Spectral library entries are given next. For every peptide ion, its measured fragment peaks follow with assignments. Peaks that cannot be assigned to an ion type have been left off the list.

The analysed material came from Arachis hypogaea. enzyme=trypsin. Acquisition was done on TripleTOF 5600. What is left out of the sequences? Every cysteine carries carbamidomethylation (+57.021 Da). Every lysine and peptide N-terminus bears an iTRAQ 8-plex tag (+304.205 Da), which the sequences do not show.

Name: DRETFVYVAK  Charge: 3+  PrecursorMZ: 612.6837
mass: 136.073 | intensity: 100 | label: Imm-Y
mass: 420.232 | intensity: 19 | label: b1
mass: 451.316 | intensity: 49 | label: y1
mass: 522.348 | intensity: 43 | label: y2
mass: 621.422 | intensity: 19 | label: y3
mass: 784.492 | intensity: 14 | label: y4
mass: 806.425 | intensity: 15 | label: b4
mass: 936.484 | intensity: 15 | label: b5-NH3
mass: 953.496 | intensity: 15 | label: b5
mass: 1052.562 | intensity: 19 | label: b6
mass: 1215.638 | intensity: 36 | label: b7
Estimated probability: 99%

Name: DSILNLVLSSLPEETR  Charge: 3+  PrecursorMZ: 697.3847
mass: 259.139 | intensity: 11 | label: y2-NH3
mass: 405.211 | intensity: 17 | label: y3
mass: 420.245 | intensity: 32 | label: b1
mass: 507.262 | intensity: 43 | label: b2
mass: 602.343 | intensity: 18 | label: b3-H2O
mass: 614.278 | intensity: 24 | label: y5-NH3
mass: 620.347 | intensity: 80 | label: b3
mass: 631.305 | intensity: 57 | label: y5
mass: 733.428 | intensity: 26 | label: b4
mass: 744.386 | intensity: 23 | label: y6
mass: 831.436 | intensity: 34 | label: y7
mass: 847.484 | intensity: 100 | label: b5
mass: 918.470 | intensity: 59 | label: y8
mass: 960.561 | intensity: 27 | label: b6
mass: 1031.522 | intensity: 30 | label: y9
mass: 1059.650 | intensity: 14 | label: b7
Estimated probability: 99%